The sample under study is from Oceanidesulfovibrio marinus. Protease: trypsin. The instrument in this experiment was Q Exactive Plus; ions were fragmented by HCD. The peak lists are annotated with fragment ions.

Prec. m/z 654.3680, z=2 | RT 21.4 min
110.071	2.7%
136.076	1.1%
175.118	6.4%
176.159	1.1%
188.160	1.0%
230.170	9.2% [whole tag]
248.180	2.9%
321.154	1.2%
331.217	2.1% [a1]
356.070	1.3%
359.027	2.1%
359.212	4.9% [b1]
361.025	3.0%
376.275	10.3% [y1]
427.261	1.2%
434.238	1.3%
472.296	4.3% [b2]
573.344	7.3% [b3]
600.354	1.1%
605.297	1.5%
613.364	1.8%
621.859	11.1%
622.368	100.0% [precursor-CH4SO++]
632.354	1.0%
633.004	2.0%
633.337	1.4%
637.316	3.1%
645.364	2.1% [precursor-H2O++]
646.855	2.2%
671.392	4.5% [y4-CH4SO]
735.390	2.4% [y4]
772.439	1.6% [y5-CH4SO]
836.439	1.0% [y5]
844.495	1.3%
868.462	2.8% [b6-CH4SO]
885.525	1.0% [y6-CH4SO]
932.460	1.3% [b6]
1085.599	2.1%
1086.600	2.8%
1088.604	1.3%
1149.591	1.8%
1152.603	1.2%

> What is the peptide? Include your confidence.
- (tmt)-ELTPM(ox)DK(tmt), probability 99%

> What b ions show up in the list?
b1, b2, b3 and b6.